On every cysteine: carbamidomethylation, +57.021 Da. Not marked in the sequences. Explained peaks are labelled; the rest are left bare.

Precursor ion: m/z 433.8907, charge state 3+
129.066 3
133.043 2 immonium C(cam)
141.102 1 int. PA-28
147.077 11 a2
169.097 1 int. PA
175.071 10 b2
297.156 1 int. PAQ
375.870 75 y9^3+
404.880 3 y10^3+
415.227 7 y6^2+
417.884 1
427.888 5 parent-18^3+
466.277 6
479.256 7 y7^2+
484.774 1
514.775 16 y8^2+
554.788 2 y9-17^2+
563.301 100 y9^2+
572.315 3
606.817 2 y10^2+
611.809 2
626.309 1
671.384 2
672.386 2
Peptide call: SSPAQPRLCQR (confidence 99%)
Modifications: only the fixed ones
Mass error: -0.8 ppm
Intensity explained: 92%
Neutral mass: 1298.650 Da
Stretches of unproven order: P6-R11
Probably mixed in: RTVSQVCPPPR, 3+, precursor 432.90. Ions: y4 466.277, b5 572.315, y5 626.309, b6 671.384

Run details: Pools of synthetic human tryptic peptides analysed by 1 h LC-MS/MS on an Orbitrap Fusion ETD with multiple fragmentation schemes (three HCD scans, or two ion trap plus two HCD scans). Fragment ions were generated by HCD. Sample: chemically synthesised peptides.